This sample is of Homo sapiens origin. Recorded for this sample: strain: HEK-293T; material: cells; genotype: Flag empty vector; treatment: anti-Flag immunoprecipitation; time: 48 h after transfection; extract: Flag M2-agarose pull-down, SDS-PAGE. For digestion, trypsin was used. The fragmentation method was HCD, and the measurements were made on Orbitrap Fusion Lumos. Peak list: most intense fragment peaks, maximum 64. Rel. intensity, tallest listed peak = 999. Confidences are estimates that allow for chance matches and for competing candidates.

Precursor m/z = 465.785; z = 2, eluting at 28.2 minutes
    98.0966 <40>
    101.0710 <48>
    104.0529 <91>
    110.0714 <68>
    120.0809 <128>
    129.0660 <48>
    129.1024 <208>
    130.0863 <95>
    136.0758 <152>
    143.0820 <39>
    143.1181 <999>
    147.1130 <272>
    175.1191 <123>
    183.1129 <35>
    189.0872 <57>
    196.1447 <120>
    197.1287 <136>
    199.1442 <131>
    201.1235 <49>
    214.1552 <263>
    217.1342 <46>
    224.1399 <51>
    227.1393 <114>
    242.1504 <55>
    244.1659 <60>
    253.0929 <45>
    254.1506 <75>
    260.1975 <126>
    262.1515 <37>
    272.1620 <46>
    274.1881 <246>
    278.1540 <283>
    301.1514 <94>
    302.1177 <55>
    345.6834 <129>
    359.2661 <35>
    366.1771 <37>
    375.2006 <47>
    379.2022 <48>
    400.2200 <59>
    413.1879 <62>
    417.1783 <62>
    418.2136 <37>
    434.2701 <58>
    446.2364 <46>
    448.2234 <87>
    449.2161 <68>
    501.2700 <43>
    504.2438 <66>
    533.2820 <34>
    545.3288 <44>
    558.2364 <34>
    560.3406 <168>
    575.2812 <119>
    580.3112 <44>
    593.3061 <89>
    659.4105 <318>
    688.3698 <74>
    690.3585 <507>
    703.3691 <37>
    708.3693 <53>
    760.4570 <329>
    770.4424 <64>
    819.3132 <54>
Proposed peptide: [+57.0215]-LTVSNVLK
Confidence: high
Modified residues: carbamidomethylation on the N-terminus
Calculated mass: 929.5546 Da
Intensity explained: 40%
Cleavages seen: 6 of 7
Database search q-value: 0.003
Protein: Transferrin receptor protein 1 (TFRC, P02786)
Position in protein: 375-382
Taxon: Homo sapiens
Measured neutral mass: 929.555 Da
Marked peaks: [(129.1024, "y1-H2O"), (130.0863, "y1-NH3"), (143.1181, "a1"), (147.1130, "y1"), (244.1659, "a2"), (254.1506, "b2-H2O"), (260.1975, "y2"), (272.1620, "b2"), (301.1514, "int VSN"), (359.2661, "y3"), (400.2200, "int VSNV"), (560.3406, "y5"), (659.4105, "y6"), (760.4570, "y7")]